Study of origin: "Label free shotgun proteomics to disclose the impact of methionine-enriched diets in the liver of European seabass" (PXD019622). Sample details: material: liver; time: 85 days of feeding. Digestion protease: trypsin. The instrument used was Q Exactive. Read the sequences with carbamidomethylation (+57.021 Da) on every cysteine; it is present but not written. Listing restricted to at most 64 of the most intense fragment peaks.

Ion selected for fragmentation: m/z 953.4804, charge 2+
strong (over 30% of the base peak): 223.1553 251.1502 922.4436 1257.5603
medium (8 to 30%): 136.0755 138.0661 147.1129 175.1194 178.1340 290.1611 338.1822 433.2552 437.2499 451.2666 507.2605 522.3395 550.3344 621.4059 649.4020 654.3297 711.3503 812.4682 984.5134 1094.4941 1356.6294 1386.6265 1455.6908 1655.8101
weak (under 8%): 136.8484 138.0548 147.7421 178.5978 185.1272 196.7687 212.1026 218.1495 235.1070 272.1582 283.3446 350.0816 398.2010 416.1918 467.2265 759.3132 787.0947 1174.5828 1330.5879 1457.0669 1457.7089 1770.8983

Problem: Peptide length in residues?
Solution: The peptide has 18 residues.

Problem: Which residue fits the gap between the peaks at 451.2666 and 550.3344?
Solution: A residue mass of 99.0684, that of valine (V), matches the observed gap of 99.0678.

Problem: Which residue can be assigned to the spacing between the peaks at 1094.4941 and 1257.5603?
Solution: The peaks are 163.0662 apart, matching tyrosine (Y) with residue mass 163.0633.

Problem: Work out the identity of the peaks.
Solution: 147.1129 (y1) | 218.1495 (y2) | 507.2605 (y5) | 654.3297 (y6) | 711.3503 (y7) | 922.4436 (y9) | 1094.4941 (y11) | 1257.5603 (y12) | 1356.6294 (y13) | 1455.6908 (y14) | 1655.8101 (y16) | 251.1502 (b2) | 338.1822 (b3) | 451.2666 (b4) | 550.3344 (b5) | 649.4020 (b6) | 812.4682 (b7) | 984.5134 (b9) | 433.2552 (b4-18) | 223.1553 (a2) | 522.3395 (a5) | 621.4059 (a6) | 212.1026 (int. PN) | 235.1070 (int. FS) | 416.1918 (int. PNGF) | 136.0755 (Imm-Y)

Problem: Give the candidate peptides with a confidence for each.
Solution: HISLVVYGDPNGFSAMAK, near certain, 99%

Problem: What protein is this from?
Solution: Alpha-aminoadipic semialdehyde synthase, mitochondrial (aass, A0A8C4F600), residues 891 to 908.

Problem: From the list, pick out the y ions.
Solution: y1, y2, y5, y6, y7, y9, y11, y12, y13, y14 and y16.

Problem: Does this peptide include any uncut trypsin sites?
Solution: Zero.

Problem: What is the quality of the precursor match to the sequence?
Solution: m/z (calc) = 953.4800; error = +0.4 ppm.